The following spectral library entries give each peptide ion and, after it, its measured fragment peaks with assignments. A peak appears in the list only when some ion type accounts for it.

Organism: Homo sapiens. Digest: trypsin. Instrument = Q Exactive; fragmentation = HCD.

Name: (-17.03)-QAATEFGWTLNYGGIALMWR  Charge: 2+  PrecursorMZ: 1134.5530
159.0912=53 [imm. W],
171.1109=11 [int. GI],
175.1188=75 [y1],
226.1190=14 [a3],
228.1341=17 [int. LN],
242.1493=18 [int. GIA],
337.1512=100 [b4-H2O],
355.1597=19 [b4],
361.1969=64 [y2],
466.1951=83 [b5-H2O],
484.2033=22 [b5],
492.2370=27 [y3],
605.3242=18 [y4],
670.2735=14 [b7-H2O],
676.3577=23 [y5],
688.2883=17 [b7],
903.4824=64 [y8],
1066.5454=24 [y9],
1180.5884=58 [y10],
1293.6670=26 [y11],
1394.7174=74 [y12],
1637.8051=31 [y14]
Confidence in the match: 0.99

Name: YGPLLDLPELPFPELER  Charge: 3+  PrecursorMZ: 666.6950
175.1188=51 [y1],
183.1491=19 [int. PL-CO],
199.1077=16 [int. PE-CO],
201.1237=8 [int. LD-CO],
211.1440=9 [int. PL],
215.1386=8 [int. EL-CO],
217.1335=54 [int. PF-CO],
227.1024=51 [int. PE],
229.1180=6 [int. LD],
243.1342=15 [int. EL],
245.1281=16 [int. PF],
268.1652=15 [int. GPL],
322.1748=33 [y5^2],
326.1720=6 [int. DLP],
340.1877=24 [int. LPE],
417.2460=23 [y3],
439.2545=18 [int. PLLD],
546.2902=7 [y4],
626.3146=9 [y5-NH3],
641.3342=9 [b6-H2O],
643.3397=100 [y5],
772.4227=18 [b7],
790.4075=18 [y6],
887.4612=99 [y7],
998.5252=8 [b9]
Confidence in the match: 0.99

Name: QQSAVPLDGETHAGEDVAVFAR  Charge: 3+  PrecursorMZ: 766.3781
159.0764=12 [int. SA],
175.1191=32 [y1],
183.1492=28 [int. PL-CO],
211.1440=15 [int. PL],
239.1141=42 [b2-H2O],
240.0977=40 [b2-NH3],
257.1250=17 [b2],
327.1296=66 [b3-NH3],
393.2245=17 [y3],
397.1814=28 [b4-H2O],
398.1667=56 [b4-NH3],
496.2551=38 [b5-H2O],
512.2348=18 [int. PLDGE],
563.3297=18 [y5],
586.2952=23 [y11^2],
662.3989=45 [y6],
729.8520=22 [y14^2],
760.3698=12 [precursor-H2O^3],
777.4274=23 [y7],
787.3642=29 [y15^2],
883.4282=17 [y17-H2O^2],
892.4338=94 [y17^2],
963.4883=100 [y9],
1007.4803=12 [b10-H2O],
1034.5265=94 [y10],
1171.5864=44 [y11],
1272.6294=26 [y12],
1458.7035=12 [y14],
1573.7262=13 [y15]
Confidence in the match: 0.99

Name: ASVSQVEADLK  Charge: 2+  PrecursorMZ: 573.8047
84.0449=23 [imm. E-H2O],
84.0814=39 [imm. K-NH3],
86.0969=100 [imm. L/I],
101.0713=28 [imm. Q],
102.0553=14 [imm. E],
129.1022=75 [y1-H2O],
130.0863=23 [y1-NH3],
131.0814=40 [a2],
141.0658=12 [b2-H2O],
147.1125=62 [y1],
159.0764=52 [b2],
159.1126=42 [int. SV-CO],
187.1076=34 [int. SV],
201.1232=9 [int. VE-CO],
216.0979=45 [int. SQ],
228.1342=11 [int. QV],
229.1190=14 [int. VE],
240.1340=53 [b3-H2O],
242.1860=9 [y2-H2O],
258.1440=14 [b3],
260.1966=81 [y2],
274.1398=9 [int. SVS],
297.1555=11 [int. VSQ-H2O],
300.1548=9 [int. VEA],
315.1664=29 [int. VSQ],
316.1142=14 [int. EAD],
327.1651=8 [b4-H2O],
375.2267=19 [y3],
392.7122=8 [y7-H2O^2],
415.1821=18 [int. VEAD],
446.2603=38 [y4],
557.2911=10 [y5-H2O],
674.3717=55 [y6],
785.4086=22 [y7-NH3],
802.4282=12 [y7],
871.4429=7 [y8-H2O],
889.4611=95 [y8],
988.5302=12 [y9]
Confidence in the match: 0.99

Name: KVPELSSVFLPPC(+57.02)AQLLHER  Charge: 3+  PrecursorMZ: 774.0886
172.1076=14 [int. AQ-CO],
175.1188=56 [y1],
197.1281=6 [int. VP],
199.1808=15 [int. LL-CO],
200.1027=19 [int. AQ],
201.1240=10 [int. LS],
227.1030=23 [int. PE],
227.1750=5 [int. LL],
261.1588=6 [int. FL],
340.1873=18 [int. PEL],
427.2184=10 [int. PELS],
441.2181=13 [y3],
513.7606=6 [y8^2],
554.3021=15 [y4],
562.2887=31 [y9^2],
610.8134=100 [y10^2],
613.3170=10 [int. PELSSV],
667.3967=6 [y5],
741.4149=5 [b7],
795.4448=12 [y6],
840.4847=19 [b8],
866.4821=14 [y7],
987.5529=31 [b9],
1026.5145=15 [y8],
1100.6260=11 [b10],
1123.5673=59 [y9],
1203.5808=6 [y10-NH3],
1220.6187=93 [y10]
Confidence in the match: 0.99